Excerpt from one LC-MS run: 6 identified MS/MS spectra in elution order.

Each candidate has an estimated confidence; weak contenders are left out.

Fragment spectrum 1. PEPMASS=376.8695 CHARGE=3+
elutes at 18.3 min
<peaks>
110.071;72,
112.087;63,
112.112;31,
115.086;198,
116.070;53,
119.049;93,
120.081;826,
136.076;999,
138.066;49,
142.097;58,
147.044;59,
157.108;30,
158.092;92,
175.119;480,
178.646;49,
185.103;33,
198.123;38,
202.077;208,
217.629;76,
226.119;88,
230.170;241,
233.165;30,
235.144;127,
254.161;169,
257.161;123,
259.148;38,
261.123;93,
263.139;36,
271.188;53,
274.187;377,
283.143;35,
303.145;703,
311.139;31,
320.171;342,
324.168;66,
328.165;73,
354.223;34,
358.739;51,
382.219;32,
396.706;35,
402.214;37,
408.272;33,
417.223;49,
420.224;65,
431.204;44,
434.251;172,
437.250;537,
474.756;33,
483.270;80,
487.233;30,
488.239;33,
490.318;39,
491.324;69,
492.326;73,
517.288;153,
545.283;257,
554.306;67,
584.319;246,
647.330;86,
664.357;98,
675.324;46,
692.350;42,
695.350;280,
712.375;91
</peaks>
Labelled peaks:
175.119 y1 +R
274.187 y2 +V
437.250 y3 +Y
584.319 y4 +F
712.375 y5 +Q
483.270 y7(2+) +RP
320.171 b2 +YR
417.223 b3 +P
545.283 b4 +Q
692.350 b5 +F
157.108 y1-H2O
158.092 y1-NH3
257.161 y2-NH3
420.224 y3-NH3
695.350 y5-NH3
396.706 y6-NH3(2+)
474.756 y7-NH3(2+)
303.145 b2-NH3
675.324 b5-NH3
517.288 a4
664.357 a5
198.123 int PQ-CO
226.119 int PQ
235.144 int YV-CO
254.161 int RP
263.139 int YV
283.143 int FY-CO
311.139 int FY
382.219 int RPQ
112.087 imm R-NH3
120.081 imm F
136.076 imm Y
Peptide call: YRPQFYVR, 0.99
Modified residues: none | Calculated mass: 1127.5876 Da | Mass error: -0.8 ppm | Matched intensity: 74% | Backbone bonds with an ion: 7 of 7

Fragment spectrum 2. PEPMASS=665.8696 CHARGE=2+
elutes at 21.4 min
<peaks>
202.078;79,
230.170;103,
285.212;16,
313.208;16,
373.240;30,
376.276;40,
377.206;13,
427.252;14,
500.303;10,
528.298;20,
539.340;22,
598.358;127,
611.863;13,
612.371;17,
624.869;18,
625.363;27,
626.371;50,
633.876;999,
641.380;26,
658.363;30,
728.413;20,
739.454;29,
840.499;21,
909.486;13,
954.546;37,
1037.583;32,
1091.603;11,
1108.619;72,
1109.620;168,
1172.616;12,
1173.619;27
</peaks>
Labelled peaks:
376.276 y1 +K(+229.16)
539.340 y2 +Y
626.371 y3 +S
739.454 y4 +L
840.499 y5 +T
954.546 y6 +N
377.206 b1 +(+229.16)-M(+15.99)
427.252 b2-CH4SO
528.298 b3-CH4SO
641.380 b4-CH4SO
728.413 b5-CH4SO
633.876 p-CH4SO(2+)
230.170 whole tag
Peptide call: (+229.16)-M(+15.99)NTLSYK(+229.16), 0.90
Modified residues: a TMT 6/10/11-plex tag on the N-terminus, oxidation on M1 and a TMT 6/10/11-plex tag on K7 | Calculated mass: 1329.7368 Da | Mass error: -9.1 ppm | Matched intensity: 66% | Backbone bonds with an ion: 6 of 6

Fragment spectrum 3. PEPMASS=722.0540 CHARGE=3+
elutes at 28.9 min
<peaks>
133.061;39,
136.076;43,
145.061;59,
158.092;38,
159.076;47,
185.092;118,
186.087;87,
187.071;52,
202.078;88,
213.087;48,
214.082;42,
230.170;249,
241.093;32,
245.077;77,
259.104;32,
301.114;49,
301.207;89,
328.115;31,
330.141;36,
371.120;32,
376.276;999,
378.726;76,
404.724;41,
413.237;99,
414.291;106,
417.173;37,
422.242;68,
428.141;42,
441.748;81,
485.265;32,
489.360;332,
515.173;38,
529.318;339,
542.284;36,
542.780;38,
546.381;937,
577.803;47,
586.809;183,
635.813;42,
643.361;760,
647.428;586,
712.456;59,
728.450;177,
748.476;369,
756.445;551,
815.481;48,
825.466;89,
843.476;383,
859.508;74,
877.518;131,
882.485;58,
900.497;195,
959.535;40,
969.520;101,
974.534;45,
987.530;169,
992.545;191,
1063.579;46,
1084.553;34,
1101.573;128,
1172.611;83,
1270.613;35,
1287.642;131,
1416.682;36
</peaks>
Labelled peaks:
376.276 y1 +K(+229.16)
489.360 y2 +I
546.381 y3 +G
647.428 y4 +T
748.476 y5 +T
877.518 y6 +E
992.545 y7 +D
1063.579 y8 +A
301.207 b1 +(+229.16)-A
414.291 b2 +L
529.318 b3 +D
643.361 b4 +N
756.445 b5 +L
843.476 b6 +S
900.497 b7 +G
987.530 b8 +S
1101.573 b9 +N
1172.611 b10 +A
1287.642 b11 +D
1416.682 b12 +E
859.508 y6-H2O
974.534 y7-H2O
825.466 b6-H2O
882.485 b7-H2O
969.520 b8-H2O
1084.553 b9-NH3
1270.613 b11-NH3
728.450 a5
815.481 a6
959.535 a8
145.061 int SG
158.092 int NA-CO
159.076 int TG
186.087 int NA
187.071 int AD
241.093 int GSN-H2O
245.077 int DE
259.104 int GSN
301.114 int NAD
330.141 int GSNA
230.170 whole tag
Peptide call: (+229.16)-ALDNLSGSNADETTGIK(+229.16), 0.99
Modified residues: a TMT 6/10/11-plex tag on the N-terminus and a TMT 6/10/11-plex tag on K17 | Calculated mass: 2163.1425 Da | Mass error: -1.1 ppm | Matched intensity: 85% | Backbone bonds with an ion: 16 of 16 | Protein: Chaperonin GroEL (groL, A0A411DKB4) | Cleavage: one end was not made by the enzyme

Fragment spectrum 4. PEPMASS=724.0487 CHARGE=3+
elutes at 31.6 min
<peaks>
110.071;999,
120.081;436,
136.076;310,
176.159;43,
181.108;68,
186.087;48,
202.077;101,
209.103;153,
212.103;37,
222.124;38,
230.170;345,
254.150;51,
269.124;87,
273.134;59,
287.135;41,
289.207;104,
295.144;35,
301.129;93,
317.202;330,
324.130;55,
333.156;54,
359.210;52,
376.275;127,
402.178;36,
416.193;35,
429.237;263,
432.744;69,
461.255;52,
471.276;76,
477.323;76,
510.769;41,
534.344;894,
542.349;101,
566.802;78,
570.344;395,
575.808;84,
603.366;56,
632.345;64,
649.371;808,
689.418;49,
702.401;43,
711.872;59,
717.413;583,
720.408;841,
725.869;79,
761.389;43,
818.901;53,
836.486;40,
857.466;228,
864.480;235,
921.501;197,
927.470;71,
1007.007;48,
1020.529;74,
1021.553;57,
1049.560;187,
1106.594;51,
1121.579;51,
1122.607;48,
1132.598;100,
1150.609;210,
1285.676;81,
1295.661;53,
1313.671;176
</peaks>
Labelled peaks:
376.275 y1 +K(+229.16)
477.323 y2 +T
534.344 y3 +G
649.371 y4 +N(+0.98)
720.408 y5 +A
857.466 y6 +H
429.237 y6(2+)
1020.529 y7 +Y
510.769 y7(2+)
1121.579 y8 +T
927.470 y15(2+)
317.202 b1 +(+229.16)-S
471.276 b3 +PG
570.344 b4 +V
717.413 b5 +F
864.480 b6 +F
921.501 b7 +G
1049.560 b8 +Q
1150.609 b9 +T
1313.671 b10 +Y
725.869 b11(2+) +H
761.389 b12(2+) +A
818.901 b13(2+) +N(+0.98)
632.345 y4-NH3
702.401 y5-H2O
1132.598 b9-H2O
1295.661 b10-H2O
289.207 a1
542.349 a4
689.418 a5
836.486 a6
1122.607 a9
1285.676 a10
181.108 int HA-CO
186.087 int GQ
209.103 int HA
254.150 int PGV
269.124 int GQT-H2O
273.134 int YH-CO
287.135 int GQT
295.144 int FF
301.129 int YH
324.130 int HAN(+0.98)
333.156 int FGQ
402.178 int TYH
110.071 imm H
120.081 imm F
136.076 imm Y
230.170 whole tag
Peptide call: (+229.16)-SPGVFFGQTYHAN(+0.98)GTK(+229.16), 0.99
Modified residues: a TMT 6/10/11-plex tag on the N-terminus, deamidation on N13 and a TMT 6/10/11-plex tag on K16 | Calculated mass: 2169.1260 Da | Mass error: -0.8 ppm | Matched intensity: 92% | Backbone bonds with an ion: 14 of 15

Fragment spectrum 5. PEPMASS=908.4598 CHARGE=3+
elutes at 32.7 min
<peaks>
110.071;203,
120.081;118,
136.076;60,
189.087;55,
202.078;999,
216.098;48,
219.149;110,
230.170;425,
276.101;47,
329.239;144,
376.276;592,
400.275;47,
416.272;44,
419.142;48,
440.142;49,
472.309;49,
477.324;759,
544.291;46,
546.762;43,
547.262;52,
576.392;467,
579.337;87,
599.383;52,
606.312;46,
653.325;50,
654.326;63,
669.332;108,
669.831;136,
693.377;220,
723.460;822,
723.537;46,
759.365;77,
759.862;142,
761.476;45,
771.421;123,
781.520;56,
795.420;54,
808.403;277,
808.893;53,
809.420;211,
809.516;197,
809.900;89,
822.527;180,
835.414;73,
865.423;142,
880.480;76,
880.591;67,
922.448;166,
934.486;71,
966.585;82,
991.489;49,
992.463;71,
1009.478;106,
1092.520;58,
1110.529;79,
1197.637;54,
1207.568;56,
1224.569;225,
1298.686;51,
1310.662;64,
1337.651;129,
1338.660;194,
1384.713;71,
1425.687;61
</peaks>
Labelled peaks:
376.276 y1 +K(+229.16)
477.324 y2 +T
576.392 y3 +V
723.460 y4 +F
822.527 y5 +V
966.585 y7 +GS
1384.713 y11
329.239 b1 +(+229.16)-V
416.272 b2 +S
579.337 b3 +Y
693.377 b4 +N
808.403 b5 +D
865.423 b6 +G
922.448 b7 +G
1009.478 b8 +S
1110.529 b9 +T
1224.569 b10 +N
1337.651 b11 +I
1092.520 b9-H2O
189.087 int ST
216.098 int TN
419.142 int STDD
120.081 imm F
136.076 imm Y
230.170 whole tag
1338.660 b11 M+1
Peptide call: (+229.16)-VSYNDGGSTNISTDDGSVFVTK(+229.16) picked at isotope +2, 0.99
Modified residues: a TMT 6/10/11-plex tag on the N-terminus and a TMT 6/10/11-plex tag on K22 | Calculated mass: 2720.3547 Da | Matched intensity: 59% | Backbone bonds with an ion: 17 of 21 | Protein: Lipoprotein (EU348_17475, A0A411DR75)

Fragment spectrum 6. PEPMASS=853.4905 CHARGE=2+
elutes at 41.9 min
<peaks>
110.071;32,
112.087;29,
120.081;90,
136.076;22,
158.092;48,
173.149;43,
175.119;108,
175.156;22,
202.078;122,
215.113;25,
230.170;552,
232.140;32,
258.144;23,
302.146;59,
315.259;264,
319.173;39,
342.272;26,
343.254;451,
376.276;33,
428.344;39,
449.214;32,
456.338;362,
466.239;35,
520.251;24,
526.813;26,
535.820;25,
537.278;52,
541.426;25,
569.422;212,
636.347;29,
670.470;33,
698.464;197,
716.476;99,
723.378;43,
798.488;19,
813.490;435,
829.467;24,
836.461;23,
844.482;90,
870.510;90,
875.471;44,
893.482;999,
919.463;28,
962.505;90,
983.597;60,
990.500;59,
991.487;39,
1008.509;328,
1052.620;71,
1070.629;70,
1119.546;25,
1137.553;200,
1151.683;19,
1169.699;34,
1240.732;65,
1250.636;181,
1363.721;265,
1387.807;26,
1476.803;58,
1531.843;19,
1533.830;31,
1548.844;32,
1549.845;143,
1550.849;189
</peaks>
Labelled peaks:
175.119 y1 +R
232.140 y2 +G
319.173 y3 +S
466.239 y4 +F
537.278 y5 +A
636.347 y6 +V
723.378 y7 +S
836.461 y8 +I
893.482 y9 +G
1008.509 y10 +N(+0.98)
1137.553 y11 +E
1250.636 y12 +L
1363.721 y13 +L
343.254 b1 +(+229.16)-I
456.338 b2 +L
569.422 b3 +L
698.464 b4 +E
813.490 b5 +N(+0.98)
870.510 b6 +G
983.597 b7 +I
1070.629 b8 +S
1169.699 b9 +V
1240.732 b10 +A
1387.807 b11 +F
1531.843 b13 +SG
158.092 y1-NH3
215.113 y2-NH3
302.146 y3-NH3
449.214 y4-NH3
520.251 y5-NH3
875.471 y9-H2O
990.500 y10-H2O
991.487 y10-NH3
1119.546 y11-H2O
1052.620 b8-H2O
1151.683 b9-H2O
315.259 a1
428.344 a2
541.426 a3
670.470 a4
844.482 p-H2O(2+)
258.144 int GIS
112.087 imm R-NH3
120.081 imm F
230.170 whole tag
Peptide call: (+229.16)-ILLEN(+0.98)GISVAFSGR, 0.99
Modified residues: a TMT 6/10/11-plex tag on the N-terminus and deamidation on N5 | Calculated mass: 1704.9613 Da | Mass error: +3.0 ppm | Matched intensity: 85% | Backbone bonds with an ion: 13 of 13 | Protein: SDR family oxidoreductase (EU348_02605, A0A411DIK6)

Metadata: This sample is of Chryseobacterium sp. P567 origin. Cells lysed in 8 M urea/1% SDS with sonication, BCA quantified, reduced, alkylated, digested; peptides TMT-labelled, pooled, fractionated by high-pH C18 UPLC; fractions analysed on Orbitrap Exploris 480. Experimental condition: strain: WX1; material: cells; time: 24 h; medium: doxycycline degradation medium. Cleavage enzyme: trypsin. Data were collected with HCD fragmentation on Orbitrap Exploris 480.